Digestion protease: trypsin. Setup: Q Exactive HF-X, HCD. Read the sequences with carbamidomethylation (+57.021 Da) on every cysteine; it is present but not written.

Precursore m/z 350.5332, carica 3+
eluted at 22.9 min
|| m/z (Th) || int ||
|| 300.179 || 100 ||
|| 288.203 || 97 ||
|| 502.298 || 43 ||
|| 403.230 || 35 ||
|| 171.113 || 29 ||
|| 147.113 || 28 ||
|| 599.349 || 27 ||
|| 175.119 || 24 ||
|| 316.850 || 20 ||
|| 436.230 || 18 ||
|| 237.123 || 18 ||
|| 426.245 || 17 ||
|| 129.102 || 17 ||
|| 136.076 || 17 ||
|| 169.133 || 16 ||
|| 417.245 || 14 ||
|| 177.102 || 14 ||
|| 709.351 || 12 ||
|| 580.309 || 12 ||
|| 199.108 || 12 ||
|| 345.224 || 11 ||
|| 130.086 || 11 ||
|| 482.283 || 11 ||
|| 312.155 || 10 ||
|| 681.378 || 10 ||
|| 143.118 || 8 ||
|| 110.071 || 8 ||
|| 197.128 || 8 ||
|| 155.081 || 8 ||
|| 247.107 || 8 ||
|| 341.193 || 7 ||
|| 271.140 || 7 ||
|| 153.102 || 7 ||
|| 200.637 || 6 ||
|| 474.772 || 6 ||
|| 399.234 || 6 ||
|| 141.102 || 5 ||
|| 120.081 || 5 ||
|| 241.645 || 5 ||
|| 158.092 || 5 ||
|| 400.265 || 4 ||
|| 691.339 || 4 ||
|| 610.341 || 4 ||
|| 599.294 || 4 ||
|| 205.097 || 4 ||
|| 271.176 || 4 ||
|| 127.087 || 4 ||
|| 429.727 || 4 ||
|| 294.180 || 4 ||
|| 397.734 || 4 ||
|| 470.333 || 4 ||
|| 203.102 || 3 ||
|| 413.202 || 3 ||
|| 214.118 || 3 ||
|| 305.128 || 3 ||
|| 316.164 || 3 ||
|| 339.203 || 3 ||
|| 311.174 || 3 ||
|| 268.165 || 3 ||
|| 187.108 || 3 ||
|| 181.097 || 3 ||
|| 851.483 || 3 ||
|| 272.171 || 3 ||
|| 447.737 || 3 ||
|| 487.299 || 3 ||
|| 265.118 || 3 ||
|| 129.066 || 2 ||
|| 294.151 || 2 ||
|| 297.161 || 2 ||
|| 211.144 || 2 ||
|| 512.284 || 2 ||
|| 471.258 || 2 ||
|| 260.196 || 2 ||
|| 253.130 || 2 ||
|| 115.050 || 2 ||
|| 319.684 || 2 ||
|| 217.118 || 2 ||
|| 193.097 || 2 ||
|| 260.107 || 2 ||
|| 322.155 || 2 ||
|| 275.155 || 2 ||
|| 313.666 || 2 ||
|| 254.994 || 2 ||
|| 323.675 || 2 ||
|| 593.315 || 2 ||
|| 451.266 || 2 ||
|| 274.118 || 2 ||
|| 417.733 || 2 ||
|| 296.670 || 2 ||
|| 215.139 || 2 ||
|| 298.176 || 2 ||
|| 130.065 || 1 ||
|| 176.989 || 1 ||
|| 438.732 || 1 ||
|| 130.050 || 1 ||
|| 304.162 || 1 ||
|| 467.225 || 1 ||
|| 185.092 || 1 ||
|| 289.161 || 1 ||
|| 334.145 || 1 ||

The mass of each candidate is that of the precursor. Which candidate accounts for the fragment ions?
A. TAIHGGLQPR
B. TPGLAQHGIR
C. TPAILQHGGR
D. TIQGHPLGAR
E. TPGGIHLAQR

B, that is, TPGLAQHGIR. Matched b and y ion counts: 3 for A, 13 for B, 6 for C, 3 for D and 7 for E.

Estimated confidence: secure
Interpreted peaks: 175.12 -> y1 | 288.20 -> y2 | 345.22 -> y3 | 482.28 -> y4 | 241.65 -> y4^2+ | 610.34 -> y5 | 681.38 -> y6 | 341.19 -> y6^2+ | 397.73 -> y7^2+ | 851.48 -> y8 | 426.25 -> y8^2+ | 474.77 -> y9^2+ | 316.85 -> y9^3+ | 199.11 -> b2 | 158.09 -> y1-17 | 271.18 -> y2-17 | 593.32 -> y5-17 | 297.16 -> y5-17^2+ | 417.73 -> y8-17^2+ | 181.10 -> b2-18 | 429.73 -> b9-17^2+ | 171.11 -> a2 | 268.17 -> int PGL | 339.20 -> int PGLA | 436.23 -> int QHGI | 110.07 -> imm(H)